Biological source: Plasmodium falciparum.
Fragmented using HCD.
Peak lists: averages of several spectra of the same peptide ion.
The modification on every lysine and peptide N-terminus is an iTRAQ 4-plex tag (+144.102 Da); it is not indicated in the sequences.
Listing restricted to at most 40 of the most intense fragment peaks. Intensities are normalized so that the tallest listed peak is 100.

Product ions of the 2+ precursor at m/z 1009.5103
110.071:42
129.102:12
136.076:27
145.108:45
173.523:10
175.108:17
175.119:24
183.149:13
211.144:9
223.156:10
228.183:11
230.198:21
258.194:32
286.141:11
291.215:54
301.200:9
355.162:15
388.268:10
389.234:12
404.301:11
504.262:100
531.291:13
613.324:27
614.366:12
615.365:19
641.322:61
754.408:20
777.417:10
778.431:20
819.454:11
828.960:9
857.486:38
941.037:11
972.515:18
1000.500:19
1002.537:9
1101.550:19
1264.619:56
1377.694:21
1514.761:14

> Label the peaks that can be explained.
y_1 +R at 175.119, y_4 +LNE at 531.291, y_7 +VNL at 857.486, y_8 +D at 972.515, y_9 +E at 1101.550, y_10 +Y at 1264.619, y_11 +I at 1377.694, y_12 +H at 1514.761, b_1 +L at 258.194, b_2 +M at 389.234, b_3 +D at 504.262, b_4 +H at 641.322, b_5 +I at 754.408, a_1 at 230.198, a_4 at 613.324, p-H2O 2+ at 1000.500, Imm-H at 110.071, Imm-Y at 136.076, whole tag at 145.108

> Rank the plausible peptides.
* LMDHIYEDVNLLNER (prob. 99%)

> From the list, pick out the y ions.
y1, y4, y7, y8, y9, y10, y11 and y12.